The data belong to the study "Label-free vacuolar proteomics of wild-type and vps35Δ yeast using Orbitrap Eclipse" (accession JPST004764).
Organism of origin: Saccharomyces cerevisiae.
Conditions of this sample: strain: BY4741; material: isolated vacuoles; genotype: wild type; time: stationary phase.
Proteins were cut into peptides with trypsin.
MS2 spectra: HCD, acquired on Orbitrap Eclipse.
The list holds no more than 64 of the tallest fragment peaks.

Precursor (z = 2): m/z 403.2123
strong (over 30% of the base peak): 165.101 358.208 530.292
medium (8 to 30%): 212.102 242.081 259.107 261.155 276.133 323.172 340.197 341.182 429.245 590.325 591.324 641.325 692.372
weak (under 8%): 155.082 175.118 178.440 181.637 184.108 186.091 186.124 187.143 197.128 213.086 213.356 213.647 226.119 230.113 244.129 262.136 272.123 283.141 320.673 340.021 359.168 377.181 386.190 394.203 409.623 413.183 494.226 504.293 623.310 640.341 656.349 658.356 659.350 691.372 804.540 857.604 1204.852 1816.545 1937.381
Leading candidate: FQTAPNK 99%
Monoisotopic mass: 804.4130 Da | Precursor mass error: -3.7 ppm | Explained intensity: 61% | Backbone bonds with an ion: 5 of 6 | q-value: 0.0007 | From protein: Fumarate hydratase, mitochondrial (FUM1, P08417) | Protein positions: 283-289 | Precursor neutral mass: 804.410 Da | Stretches of unproven order: N6-K7
Assigned peaks:
261.155 → y2
358.208 → y3
429.245 → y4
530.292 → y5
658.356 → y6
276.133 → b2
377.181 → b3
244.129 → y2-NH3
340.197 → y3-H2O
341.182 → y3-NH3
640.341 → y6-H2O
641.325 → y6-NH3
320.673 → y6-H2O++
259.107 → b2-NH3
359.168 → b3-H2O
394.203 → parent-H2O++
184.108 → int(PN-CO)
212.102 → int(PN)
230.113 → int(QT)
283.141 → int(APN)